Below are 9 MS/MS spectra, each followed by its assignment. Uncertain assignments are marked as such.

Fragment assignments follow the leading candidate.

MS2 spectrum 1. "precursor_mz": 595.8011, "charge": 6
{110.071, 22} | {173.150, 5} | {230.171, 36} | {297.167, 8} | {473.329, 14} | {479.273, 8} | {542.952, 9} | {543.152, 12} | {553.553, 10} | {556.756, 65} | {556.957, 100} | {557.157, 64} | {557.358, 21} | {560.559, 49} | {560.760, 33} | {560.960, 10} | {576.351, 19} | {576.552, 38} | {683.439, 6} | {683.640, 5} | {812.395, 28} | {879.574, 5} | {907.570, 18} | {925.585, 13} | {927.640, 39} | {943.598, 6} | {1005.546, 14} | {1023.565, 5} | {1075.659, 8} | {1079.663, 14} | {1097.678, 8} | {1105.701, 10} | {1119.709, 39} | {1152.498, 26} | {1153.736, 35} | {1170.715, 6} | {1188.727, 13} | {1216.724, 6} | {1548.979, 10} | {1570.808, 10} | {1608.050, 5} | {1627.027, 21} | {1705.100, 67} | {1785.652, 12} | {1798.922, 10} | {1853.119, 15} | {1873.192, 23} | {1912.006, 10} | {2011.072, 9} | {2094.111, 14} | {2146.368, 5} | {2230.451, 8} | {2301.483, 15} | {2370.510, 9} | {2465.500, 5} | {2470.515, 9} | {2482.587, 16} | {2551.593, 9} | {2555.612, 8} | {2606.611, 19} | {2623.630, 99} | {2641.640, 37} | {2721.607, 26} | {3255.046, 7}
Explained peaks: 812.395 -> y6, 1570.808 -> y11, 1798.922 -> y13 +LD, 1912.006 -> y14 +I, 2011.072 -> y15 +V, 2094.111 -> y16-64, 1023.565 -> b5-98, 110.071 -> H immonium, 230.171 -> whole tag
Matches:
* (tmt)-IS(ph)SK(tmt)S(ph)PGHM(ox)VILDQTK(tmt)GDHC(cam)RPSR 45%
* (tmt)-ISS(ph)K(tmt)S(ph)PGHM(ox)VILDQTK(tmt)GDHC(cam)RPSR 25%
* (tmt)-IS(ph)S(ph)K(tmt)SPGHM(ox)VILDQTK(tmt)GDHC(cam)RPSR 15%
* none of these 15%
Observed mass: 3568.763 Da

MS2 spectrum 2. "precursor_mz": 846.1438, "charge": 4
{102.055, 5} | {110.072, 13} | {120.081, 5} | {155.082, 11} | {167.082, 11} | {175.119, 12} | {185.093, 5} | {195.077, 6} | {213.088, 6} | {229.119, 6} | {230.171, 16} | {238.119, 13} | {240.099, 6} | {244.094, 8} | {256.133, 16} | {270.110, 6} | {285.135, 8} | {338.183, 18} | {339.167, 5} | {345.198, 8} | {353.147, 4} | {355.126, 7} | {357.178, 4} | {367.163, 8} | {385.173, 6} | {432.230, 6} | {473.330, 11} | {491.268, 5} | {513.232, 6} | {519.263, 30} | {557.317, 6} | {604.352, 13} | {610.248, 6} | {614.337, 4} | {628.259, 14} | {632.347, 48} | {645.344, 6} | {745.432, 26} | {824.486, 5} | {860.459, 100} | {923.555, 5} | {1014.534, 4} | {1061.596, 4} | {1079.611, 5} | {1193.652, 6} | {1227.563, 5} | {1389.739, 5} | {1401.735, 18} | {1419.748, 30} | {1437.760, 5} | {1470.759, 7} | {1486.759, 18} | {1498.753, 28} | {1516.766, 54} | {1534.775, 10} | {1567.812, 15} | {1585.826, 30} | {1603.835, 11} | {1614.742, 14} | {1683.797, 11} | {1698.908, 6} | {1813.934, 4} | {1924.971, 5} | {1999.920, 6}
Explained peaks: 175.119 -> y1 +R, 338.183 -> y2 +Y, 824.486 -> y4 +K(tmt)E, 923.555 -> y5 +V, 345.198 -> b1 +(tmt)-D, 432.230 -> b2 +S, 519.263 -> b3 +S, 632.347 -> b4 +I, 745.432 -> b5 +I, 860.459 -> b6 +D, 1014.534 -> b8 +PG, 1079.611 -> y7-98, 1193.652 -> y8-98, 1419.748 -> y10-98, 1683.797 -> y12-98, 614.337 -> b4-18, 491.268 -> a3, 604.352 -> a4, 155.082 -> int PG, 185.093 -> int DP-28, 213.088 -> int DP, 229.119 -> int ID, 244.094 -> int QD, 270.110 -> int DPG, 357.178 -> int QDL, 385.173 -> int PGTE, 513.232 -> int PGTEQ, 628.259 -> int PGTEQD, 102.055 -> E immonium, 230.171 -> whole tag
Matches:
* (tmt)-DSSIIDPGTEQDLPS(ph)PENSS(ph)VK(tmt)EYR 40%
* (tmt)-DSSIIDPGTEQDLPS(ph)PENS(ph)SVK(tmt)EYR 25%
* (tmt)-DSSIIDPGT(ph)EQDLPSPENSS(ph)VK(tmt)EYR 15%
* (tmt)-DSSIIDPGT(ph)EQDLPSPENS(ph)SVK(tmt)EYR 10%
Observed mass: 3380.546 Da

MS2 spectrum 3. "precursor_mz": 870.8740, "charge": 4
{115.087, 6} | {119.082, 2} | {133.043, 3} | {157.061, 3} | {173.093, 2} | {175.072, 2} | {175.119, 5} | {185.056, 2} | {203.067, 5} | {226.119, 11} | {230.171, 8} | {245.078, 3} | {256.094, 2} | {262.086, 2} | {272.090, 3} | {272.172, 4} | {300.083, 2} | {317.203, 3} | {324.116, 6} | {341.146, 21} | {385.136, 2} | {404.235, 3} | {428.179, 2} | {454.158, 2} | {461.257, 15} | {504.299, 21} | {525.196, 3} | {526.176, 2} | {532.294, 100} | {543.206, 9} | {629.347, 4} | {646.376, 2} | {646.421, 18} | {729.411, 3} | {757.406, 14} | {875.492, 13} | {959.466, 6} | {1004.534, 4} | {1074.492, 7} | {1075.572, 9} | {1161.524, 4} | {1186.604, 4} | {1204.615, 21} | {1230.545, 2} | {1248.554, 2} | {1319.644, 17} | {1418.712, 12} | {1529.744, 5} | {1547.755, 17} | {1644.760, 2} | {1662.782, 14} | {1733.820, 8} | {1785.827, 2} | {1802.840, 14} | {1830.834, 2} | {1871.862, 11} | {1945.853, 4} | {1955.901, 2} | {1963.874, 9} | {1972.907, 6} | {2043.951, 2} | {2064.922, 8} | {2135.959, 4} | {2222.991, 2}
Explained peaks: 175.119 -> y1 +R, 646.421 -> y3 +K(tmt)N, 875.492 -> y6 +GGD, 1004.534 -> y7 +E, 1075.572 -> y8 +A, 1204.615 -> y9 +E, 1319.644 -> y10 +D, 1418.712 -> y11 +V, 1547.755 -> y12 +E, 1662.782 -> y13 +D, 1733.820 -> y14 +A, 317.203 -> b1 +(tmt)-S, 404.235 -> b2 +S, 461.257 -> b3 +G, 532.294 -> b4 +A, 629.347 -> b5 +P, 757.406 -> b6 +Q, 959.466 -> b8 +DS, 1074.492 -> b9 +D, 1161.524 -> b10 +S, 1248.554 -> b11 +S, 1186.604 -> y9-18, 1529.744 -> y12-18, 1644.760 -> y13-18, 1802.840 -> y15-98, 1230.545 -> b11-18, 504.299 -> a4, 729.411 -> a6, 157.061 -> int SS-18, 173.093 -> int AT, 175.072 -> int SS, 185.056 -> int DS-18, 203.067 -> int DS, 226.119 -> int PQ, 245.078 -> int DE, 262.086 -> int TC(cam), 341.146 -> int PQD, 428.179 -> int PQDS, 543.206 -> int PQDSD, 133.043 -> C(cam) immonium, 230.171 -> whole tag
Matches:
* (tmt)-SSGAPQDSDSSATC(cam)S(ph)ADEVDEAEGGDK(tmt)NR 65%
* (tmt)-SSGAPQDSDSSAT(ph)C(cam)SADEVDEAEGGDK(tmt)NR 30%
* (tmt)-SSGAPQDSDSS(ph)ATC(cam)SADEVDEAEGGDK(tmt)NR 5%
Observed mass: 3479.467 Da

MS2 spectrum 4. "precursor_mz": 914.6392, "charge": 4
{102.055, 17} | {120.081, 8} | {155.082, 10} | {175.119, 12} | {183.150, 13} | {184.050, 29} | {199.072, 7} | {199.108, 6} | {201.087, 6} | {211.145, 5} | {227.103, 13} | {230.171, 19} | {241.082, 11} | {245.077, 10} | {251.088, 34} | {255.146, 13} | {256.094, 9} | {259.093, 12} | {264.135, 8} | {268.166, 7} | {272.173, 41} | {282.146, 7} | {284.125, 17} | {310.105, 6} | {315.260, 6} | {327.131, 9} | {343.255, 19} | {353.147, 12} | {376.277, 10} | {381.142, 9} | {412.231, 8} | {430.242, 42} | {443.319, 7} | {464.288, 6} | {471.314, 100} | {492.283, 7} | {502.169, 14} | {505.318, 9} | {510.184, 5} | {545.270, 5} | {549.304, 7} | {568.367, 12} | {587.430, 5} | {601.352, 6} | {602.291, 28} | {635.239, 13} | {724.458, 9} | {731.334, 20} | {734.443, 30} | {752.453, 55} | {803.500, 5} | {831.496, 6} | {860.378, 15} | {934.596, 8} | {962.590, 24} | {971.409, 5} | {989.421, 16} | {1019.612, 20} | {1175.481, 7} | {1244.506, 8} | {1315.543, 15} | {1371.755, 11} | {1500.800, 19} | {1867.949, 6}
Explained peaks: 175.119 -> y1 +R, 272.173 -> y2 +P, 430.242 -> y4 +GT, 545.270 -> y5 +D, 602.291 -> y6 +G, 731.334 -> y7 +E, 860.378 -> y8 +E, 989.421 -> y9 +E, 1175.481 -> y11 +GE, 343.255 -> b1 +(tmt)-L, 471.314 -> b2 +Q, 568.367 -> b3 +P, 752.453 -> b5 +PS, 962.590 -> b7 +PL, 1019.612 -> b8 +G, 255.146 -> y2-17, 412.231 -> y4-18, 264.135 -> y5-18^2, 971.409 -> y9-18, 1244.506 -> y12-98, 1315.543 -> y13-98, 734.443 -> b5-18, 831.496 -> b6-18, 1371.755 -> b12-98, 315.260 -> a1, 443.319 -> a2, 724.458 -> a5, 934.596 -> a7, 155.082 -> int GP, 183.150 -> int PL-28, 199.108 -> int TP, 201.087 -> int EA, 211.145 -> int PL, 227.103 -> int PE, 241.082 -> int EE-18, 259.093 -> int EE, 268.166 -> int PLG, 282.146 -> int PPS, 284.125 -> int GPE, 492.283 -> int PPSPL, 549.304 -> int PPSPLG, 102.055 -> E immonium, 230.171 -> whole tag
Matches:
* (tmt)-LQPPSPLGPEGS(ph)VEESEAEAS(ph)GEEEEGDGTPR 60%
* (tmt)-LQPPSPLGPEGSVEES(ph)EAEAS(ph)GEEEEGDGTPR 40%
Observed mass: 3654.528 Da

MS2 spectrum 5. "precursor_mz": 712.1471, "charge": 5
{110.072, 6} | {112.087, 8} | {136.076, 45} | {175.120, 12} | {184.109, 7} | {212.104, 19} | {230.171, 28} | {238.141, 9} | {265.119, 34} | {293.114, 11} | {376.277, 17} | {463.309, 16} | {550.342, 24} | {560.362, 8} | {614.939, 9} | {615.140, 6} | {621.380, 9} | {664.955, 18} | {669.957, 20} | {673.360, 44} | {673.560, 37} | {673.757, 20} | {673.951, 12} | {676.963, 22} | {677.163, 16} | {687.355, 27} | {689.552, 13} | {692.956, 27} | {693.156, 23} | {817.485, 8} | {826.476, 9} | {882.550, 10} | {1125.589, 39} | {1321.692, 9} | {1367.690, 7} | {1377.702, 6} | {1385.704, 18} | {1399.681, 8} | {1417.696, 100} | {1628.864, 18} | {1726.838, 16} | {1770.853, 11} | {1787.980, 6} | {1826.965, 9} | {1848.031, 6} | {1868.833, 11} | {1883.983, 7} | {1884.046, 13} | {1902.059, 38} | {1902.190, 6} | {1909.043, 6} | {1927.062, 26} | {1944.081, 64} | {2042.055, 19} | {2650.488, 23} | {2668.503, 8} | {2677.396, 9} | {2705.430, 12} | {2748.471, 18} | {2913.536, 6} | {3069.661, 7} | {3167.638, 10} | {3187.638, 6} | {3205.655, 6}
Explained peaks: 376.277 -> y1 +K(tmt), 463.309 -> y2 +S, 230.171 -> whole tag
Matches:
* (tmt)-SGT(ph)PTQDEMMDK(tmt)PTSSSVDTM(ox)SLLSK(tmt) 10%
* (tmt)-SGTPTQDEMMDK(tmt)PTSSSVDTM(ox)S(ph)LLSK(tmt) 5%
* (tmt)-SGTPTQDEMMDK(tmt)PTS(ph)SSVDTM(ox)SLLSK(tmt) 5%
* (tmt)-SGTPTQDEMMDK(tmt)PTSS(ph)SVDTM(ox)SLLSK(tmt) 5%
* none of these 75%
Observed mass: 3555.699 Da

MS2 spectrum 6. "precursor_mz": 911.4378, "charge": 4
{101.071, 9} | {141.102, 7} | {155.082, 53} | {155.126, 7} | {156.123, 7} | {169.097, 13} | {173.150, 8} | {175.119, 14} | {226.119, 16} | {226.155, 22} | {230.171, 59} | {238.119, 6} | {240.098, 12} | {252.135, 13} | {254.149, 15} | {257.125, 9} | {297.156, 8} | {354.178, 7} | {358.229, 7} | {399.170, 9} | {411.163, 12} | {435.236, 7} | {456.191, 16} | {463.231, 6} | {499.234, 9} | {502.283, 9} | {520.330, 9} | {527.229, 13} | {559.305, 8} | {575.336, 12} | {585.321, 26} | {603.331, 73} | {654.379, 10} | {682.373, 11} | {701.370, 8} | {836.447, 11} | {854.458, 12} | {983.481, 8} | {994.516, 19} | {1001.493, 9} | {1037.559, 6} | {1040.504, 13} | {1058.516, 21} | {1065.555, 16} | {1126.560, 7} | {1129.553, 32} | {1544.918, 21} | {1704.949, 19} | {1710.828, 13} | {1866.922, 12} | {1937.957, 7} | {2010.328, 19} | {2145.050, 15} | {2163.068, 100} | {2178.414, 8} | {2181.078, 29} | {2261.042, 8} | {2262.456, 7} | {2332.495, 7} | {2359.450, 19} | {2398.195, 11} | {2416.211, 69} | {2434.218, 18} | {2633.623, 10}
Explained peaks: 175.119 -> y1 +R, 701.370 -> y7, 2261.042 -> y25, 358.229 -> b1 +(tmt)-Q, 502.283 -> b3 +SG, 603.331 -> b4 +T, 854.458 -> b7 +PPG, 1001.493 -> b8 +M(ox), 1058.516 -> b9 +G, 1129.553 -> b10 +A, 1126.560 -> y12-98, 1710.828 -> y19-98, 1866.922 -> y21-98, 1937.957 -> y22-98, 2163.068 -> y25-98, 2416.211 -> y28-98, 585.321 -> b4-18, 682.373 -> b5-18, 836.447 -> b7-18, 983.481 -> b8-18, 994.516 -> b9-64, 1040.504 -> b9-18, 1065.555 -> b10-64, 575.336 -> a4, 141.102 -> int AP-28, 155.082 -> int PG, 169.097 -> int AP, 226.119 -> int GAP, 252.135 -> int PPG, 254.149 -> int PGV, 257.125 -> int GAAG, 297.156 -> int PGAA, 354.178 -> int PGAAG, 399.170 -> int PPGM(ox), 456.191 -> int PPGM(ox)G, 527.229 -> int PPGM(ox)GA, 101.071 -> Q immonium, 230.171 -> whole tag
Matches:
* (tmt)-QSGTPPGM(ox)GAPGVPGAAGVGGAGGREPSTAS(ph)GGGQLNR 50%
* (tmt)-QSGTPPGM(ox)GAPGVPGAAGVGGAGGREPS(ph)TASGGGQLNR 20%
* (tmt)-QSGTPPGM(ox)GAPGVPGAAGVGGAGGREPST(ph)ASGGGQLNR 15%
Observed mass: 3641.722 Da

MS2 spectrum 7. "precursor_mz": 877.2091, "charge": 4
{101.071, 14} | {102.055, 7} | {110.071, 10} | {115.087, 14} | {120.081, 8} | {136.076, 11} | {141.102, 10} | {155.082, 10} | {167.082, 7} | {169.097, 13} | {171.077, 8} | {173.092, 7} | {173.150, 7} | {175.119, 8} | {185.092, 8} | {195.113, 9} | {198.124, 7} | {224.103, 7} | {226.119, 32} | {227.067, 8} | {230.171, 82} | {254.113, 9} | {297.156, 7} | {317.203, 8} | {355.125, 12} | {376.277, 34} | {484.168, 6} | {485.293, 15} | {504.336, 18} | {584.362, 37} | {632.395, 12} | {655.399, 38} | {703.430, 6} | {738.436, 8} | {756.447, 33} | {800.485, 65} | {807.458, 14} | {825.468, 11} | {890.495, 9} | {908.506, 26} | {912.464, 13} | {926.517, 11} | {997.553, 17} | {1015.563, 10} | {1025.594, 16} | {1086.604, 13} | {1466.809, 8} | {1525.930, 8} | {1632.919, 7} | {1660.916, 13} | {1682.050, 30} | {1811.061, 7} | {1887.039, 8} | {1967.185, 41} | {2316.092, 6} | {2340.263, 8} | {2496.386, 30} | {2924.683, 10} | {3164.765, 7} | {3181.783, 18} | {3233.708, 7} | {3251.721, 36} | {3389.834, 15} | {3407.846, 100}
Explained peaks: 376.277 -> y1 +K(tmt), 1682.050 -> y8, 1967.185 -> y11 +LGD, 2496.386 -> y16, 2924.683 -> y18 +AK(tmt), 3181.783 -> y20 +QE, 3164.765 -> y20-17, 227.067 -> b2-98, 355.125 -> b3-98, 484.168 -> b4-98, 912.464 -> b6-98, 655.399 -> int EAK(tmt)P, 101.071 -> Q immonium, 102.055 -> E immonium, 136.076 -> Y immonium, 230.171 -> whole tag
Matches:
* (ac)-S(ph)DQEAK(tmt)PSTEDLGDK(tmt)K(tmt)EGEYIK(tmt) 90%
Error: +0.7 ppm; Observed mass: 3504.807 Da; Stretches of unproven order: S1-D2, Q3-E4, A5-K6, P7-D11, L12-D14, K15-I21

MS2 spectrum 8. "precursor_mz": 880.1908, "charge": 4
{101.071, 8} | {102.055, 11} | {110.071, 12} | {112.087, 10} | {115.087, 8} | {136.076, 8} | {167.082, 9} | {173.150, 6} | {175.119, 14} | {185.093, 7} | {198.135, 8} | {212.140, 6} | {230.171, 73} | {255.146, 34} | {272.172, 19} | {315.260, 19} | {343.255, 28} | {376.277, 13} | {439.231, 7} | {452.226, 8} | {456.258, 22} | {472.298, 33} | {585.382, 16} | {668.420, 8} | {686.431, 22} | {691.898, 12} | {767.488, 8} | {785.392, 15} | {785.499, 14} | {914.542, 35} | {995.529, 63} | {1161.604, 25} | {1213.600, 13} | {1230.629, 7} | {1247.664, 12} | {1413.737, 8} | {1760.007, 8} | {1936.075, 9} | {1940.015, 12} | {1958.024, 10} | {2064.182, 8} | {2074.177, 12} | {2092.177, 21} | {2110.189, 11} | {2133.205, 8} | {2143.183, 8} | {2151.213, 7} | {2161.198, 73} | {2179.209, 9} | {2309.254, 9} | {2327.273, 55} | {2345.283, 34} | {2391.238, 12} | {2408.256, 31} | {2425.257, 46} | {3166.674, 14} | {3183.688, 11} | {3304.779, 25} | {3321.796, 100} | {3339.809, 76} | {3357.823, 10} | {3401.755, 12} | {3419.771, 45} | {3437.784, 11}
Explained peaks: 175.119 -> y1 +R, 272.172 -> y2 +P, 456.258 -> y4 +PS, 785.392 -> y7 +SNQ, 995.529 -> y9 +PI, 343.255 -> b1 +(tmt)-I, 472.298 -> b2 +E, 585.382 -> b3 +I, 686.431 -> b4 +T, 785.499 -> b5 +V, 914.542 -> b6 +E, 691.898 -> b10^2, 1936.075 -> b16, 2092.177 -> b17 +R, 255.146 -> y2-17, 439.231 -> y4-17, 1161.604 -> y11-98, 668.420 -> b4-18, 767.488 -> b5-18, 2074.177 -> b17-18, 2161.198 -> b18-98, 2425.257 -> b20-98, 315.260 -> a1, 2064.182 -> a17, 167.082 -> int PS-18, 185.093 -> int PS, 101.071 -> Q immonium, 102.055 -> E immonium, 112.087 -> R-17 immonium, 230.171 -> whole tag
Matches:
* (tmt)-IEITVEPSQRPGTAINRS(ph)PS(ph)PISNQPSPR 95%
Error: +0.3 ppm; Observed mass: 3516.734 Da; Stretches of unproven order: P7-R10, P11-N16, S18-S20, P21-I22, S23-Q25, P26-S27

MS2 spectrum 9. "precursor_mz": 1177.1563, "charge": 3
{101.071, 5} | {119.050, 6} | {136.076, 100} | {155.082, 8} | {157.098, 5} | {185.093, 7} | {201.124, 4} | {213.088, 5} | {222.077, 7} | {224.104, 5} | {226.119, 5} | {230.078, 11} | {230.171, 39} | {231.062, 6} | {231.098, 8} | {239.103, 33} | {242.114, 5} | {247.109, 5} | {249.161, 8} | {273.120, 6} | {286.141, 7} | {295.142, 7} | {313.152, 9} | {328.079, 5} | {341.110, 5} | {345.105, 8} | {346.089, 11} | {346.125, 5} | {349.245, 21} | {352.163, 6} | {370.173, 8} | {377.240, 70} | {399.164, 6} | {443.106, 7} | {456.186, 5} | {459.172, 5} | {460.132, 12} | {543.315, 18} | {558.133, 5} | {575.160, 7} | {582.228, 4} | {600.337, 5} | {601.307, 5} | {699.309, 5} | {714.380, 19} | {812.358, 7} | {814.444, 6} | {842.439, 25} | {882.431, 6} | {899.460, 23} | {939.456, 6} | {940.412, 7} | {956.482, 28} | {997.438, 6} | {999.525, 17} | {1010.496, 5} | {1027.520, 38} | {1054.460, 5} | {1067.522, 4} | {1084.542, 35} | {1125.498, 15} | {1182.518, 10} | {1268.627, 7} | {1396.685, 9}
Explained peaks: 239.103 -> y2 +YG, 377.240 -> b1 +(tmt)-F, 812.358 -> b5, 940.412 -> b6 +Q, 997.438 -> b7 +G, 1054.460 -> b8 +G, 1125.498 -> b9 +A, 1182.518 -> b10 +G, 543.315 -> b3-98, 600.337 -> b4-98, 714.380 -> b5-98, 842.439 -> b6-98, 899.460 -> b7-98, 956.482 -> b8-98, 1027.520 -> b9-98, 1084.542 -> b10-98, 1268.627 -> b12-98, 1396.685 -> b13-98, 349.245 -> a1, 155.082 -> int GP, 157.098 -> int PS-28, 185.093 -> int PS, 213.088 -> int TE-18, 224.104 -> int GPS-18, 226.119 -> int AGP, 230.078 -> int DN, 231.062 -> int DD, 231.098 -> int TE, 242.114 -> int GPS, 273.120 -> int SQG, 295.142 -> int PSQ-18, 313.152 -> int PSQ, 345.105 -> int DND, 346.089 -> int DDD, 346.125 -> int TED, 370.173 -> int GPSQ, 459.172 -> int DDDL, 460.132 -> int DNDD, 101.071 -> Q immonium, 136.076 -> Y immonium, 230.171 -> whole tag
Matches:
* (tmt)-FPS(ph)GNQGGAGPSQGSGGGTGGSVYTEDNDDDLYG 90%
Error: +1.2 ppm; Observed mass: 3528.447 Da; Stretches of unproven order: P2-N5, P11-L32, Y33-G34

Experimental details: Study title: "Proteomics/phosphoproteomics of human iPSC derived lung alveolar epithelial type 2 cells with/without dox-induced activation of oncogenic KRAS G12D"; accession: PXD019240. The sample was taken from Homo sapiens. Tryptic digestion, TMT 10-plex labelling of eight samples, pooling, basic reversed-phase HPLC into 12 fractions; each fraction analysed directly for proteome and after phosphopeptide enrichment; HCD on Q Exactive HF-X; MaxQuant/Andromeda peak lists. The digesting enzyme was trypsin. Acquired on Q Exactive HF-X. Multiply charged fragments may be listed at their singly charged m/z, since the data were charge-deconvoluted.